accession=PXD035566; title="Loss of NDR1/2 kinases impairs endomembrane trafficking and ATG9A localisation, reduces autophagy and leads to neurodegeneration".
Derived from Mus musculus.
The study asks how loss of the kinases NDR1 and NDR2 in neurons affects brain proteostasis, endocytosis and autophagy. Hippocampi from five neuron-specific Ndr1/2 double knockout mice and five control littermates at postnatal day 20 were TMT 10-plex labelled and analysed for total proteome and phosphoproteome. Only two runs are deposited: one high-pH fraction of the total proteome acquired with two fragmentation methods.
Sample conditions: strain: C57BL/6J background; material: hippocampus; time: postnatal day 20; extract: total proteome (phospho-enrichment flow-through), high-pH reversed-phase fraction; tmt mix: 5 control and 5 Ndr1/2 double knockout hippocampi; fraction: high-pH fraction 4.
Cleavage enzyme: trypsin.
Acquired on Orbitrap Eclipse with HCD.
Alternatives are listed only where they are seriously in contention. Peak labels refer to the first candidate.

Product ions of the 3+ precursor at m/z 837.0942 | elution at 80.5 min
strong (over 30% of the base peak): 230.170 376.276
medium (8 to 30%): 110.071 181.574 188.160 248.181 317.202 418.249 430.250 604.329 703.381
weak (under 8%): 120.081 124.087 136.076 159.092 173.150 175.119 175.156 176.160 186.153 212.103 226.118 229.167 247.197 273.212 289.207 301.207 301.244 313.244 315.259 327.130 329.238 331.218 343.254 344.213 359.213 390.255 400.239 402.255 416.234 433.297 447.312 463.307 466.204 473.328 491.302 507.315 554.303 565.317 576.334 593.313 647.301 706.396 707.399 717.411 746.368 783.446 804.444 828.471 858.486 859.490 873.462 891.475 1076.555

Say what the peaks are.
y(1) at 376.276 | y(2) at 491.302 | y(4) at 703.381 | y(7)(2+) at 554.303 | b(1) at 317.202 | b(2) at 418.249 | b(3) at 604.329 | b(4) at 717.411 | b(5) at 804.444 | b(6) at 891.475 | b(8) at 1076.555 | b(2)-H2O at 400.239 | b(6)-H2O at 873.462 | a(1) at 289.207 | a(2) at 390.255 | a(3) at 576.334 | PND internal at 327.130 | imm(F) at 120.081 | imm(W) at 159.092 | cleaved tag at 230.170

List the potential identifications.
{"(+229.16)-STWISSANPNDRTFPDDK(+229.16)": 0.99}